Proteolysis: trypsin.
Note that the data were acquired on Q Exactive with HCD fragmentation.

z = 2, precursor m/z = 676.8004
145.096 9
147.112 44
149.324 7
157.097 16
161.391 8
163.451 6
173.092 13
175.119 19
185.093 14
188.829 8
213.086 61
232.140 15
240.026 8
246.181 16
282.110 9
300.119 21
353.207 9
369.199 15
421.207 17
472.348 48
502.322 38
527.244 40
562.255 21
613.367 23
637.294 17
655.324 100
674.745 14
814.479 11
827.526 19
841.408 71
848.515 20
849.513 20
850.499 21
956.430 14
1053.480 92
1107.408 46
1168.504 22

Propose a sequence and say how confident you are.
SPDPDWGTQHGR
Match confidence: 99%

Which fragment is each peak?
{"175.119": "y1", "232.140": "y2", "369.199": "y3", "655.324": "y6", "841.408": "y7", "421.207": "y7(2+)", "956.430": "y8", "1053.480": "y9", "527.244": "y9(2+)", "1168.504": "y10", "185.093": "b2", "300.119": "b3", "282.110": "b3-H2O", "157.097": "a2", "213.086": "internal PD"}

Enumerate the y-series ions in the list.
y1, y2, y3, y6, y7, y8, y9 and y10.

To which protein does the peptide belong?
Synaptopodin-2 (Synpo2, D4A702), residues 220 to 231.

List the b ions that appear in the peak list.
b2 and b3.

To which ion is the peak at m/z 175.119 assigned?
m/z 175.119 is y1: the last residue (R), charge 1+.